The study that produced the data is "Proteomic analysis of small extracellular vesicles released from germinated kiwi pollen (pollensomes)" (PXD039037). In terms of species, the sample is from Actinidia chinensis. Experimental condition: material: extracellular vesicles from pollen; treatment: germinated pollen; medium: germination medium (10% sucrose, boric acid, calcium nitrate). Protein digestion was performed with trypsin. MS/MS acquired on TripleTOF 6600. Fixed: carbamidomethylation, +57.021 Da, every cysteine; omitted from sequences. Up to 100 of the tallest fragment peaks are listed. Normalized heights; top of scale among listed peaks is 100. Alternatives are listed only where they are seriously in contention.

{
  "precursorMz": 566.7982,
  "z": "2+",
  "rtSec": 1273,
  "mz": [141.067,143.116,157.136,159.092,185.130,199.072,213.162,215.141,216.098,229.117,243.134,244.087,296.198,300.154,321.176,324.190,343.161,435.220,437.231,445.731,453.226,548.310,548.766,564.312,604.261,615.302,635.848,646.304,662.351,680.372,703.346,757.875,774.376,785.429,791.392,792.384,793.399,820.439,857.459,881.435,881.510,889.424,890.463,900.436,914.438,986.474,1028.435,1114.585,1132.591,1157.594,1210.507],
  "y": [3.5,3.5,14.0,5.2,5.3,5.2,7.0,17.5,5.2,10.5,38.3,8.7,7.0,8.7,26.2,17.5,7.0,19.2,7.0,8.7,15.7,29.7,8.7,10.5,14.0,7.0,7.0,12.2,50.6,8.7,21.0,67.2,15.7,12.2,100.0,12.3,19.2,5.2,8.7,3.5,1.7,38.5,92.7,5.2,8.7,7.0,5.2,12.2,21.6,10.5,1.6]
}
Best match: ELVENLNSSK (confidence 0.99)
Intensity explained: 58%
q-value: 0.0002
Neutral mass: 1131.582 Da
Peak annotations:
- 791.392: y7
- 890.463: y8
- 662.351: y6
- 243.134: b2
- 548.310: y5
- 321.176: y3
- 1132.591: parent
- 435.220: y4
- 215.141: a2
- 324.190: b3-H2O
- 453.226: b4-H2O
- 774.376: y7-NH3
- 229.117: int VE
- 445.731: y8++
- 680.372: b6-H2O
- 213.162: int LV
- 343.161: int VEN
- 986.474: b9
- 881.435: b8-H2O